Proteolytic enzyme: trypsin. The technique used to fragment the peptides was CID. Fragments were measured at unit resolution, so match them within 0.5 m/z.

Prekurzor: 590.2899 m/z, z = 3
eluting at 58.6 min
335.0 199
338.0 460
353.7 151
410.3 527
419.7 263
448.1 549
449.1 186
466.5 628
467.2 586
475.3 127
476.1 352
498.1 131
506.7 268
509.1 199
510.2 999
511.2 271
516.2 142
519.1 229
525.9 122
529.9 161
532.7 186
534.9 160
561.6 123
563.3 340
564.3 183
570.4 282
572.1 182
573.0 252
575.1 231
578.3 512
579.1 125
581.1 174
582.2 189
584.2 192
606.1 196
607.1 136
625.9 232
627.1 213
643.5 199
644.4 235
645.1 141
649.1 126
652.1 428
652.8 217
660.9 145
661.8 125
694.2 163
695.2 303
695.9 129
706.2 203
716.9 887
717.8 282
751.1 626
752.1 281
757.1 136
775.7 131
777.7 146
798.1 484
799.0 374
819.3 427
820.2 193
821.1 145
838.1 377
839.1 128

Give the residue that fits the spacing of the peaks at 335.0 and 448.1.
The residue mass of leucine or isoleucine (L/I) is 113.1, which matches the gap of 113.1.

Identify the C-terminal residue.
Arginine (R).

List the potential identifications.
LSSEVQIDSGFSALC[+57.0215]R 0.99

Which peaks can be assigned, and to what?
- y3, 448.1
- b15²⁺, 798.1
- y10²⁺, 563.3
- y9²⁺, 506.7
- b6, 644.4
- b12²⁺, 625.9
- y2, 335.0
- y3 isotope, 449.1
- b5, 516.2

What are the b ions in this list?
b5, b6, b12 and b15.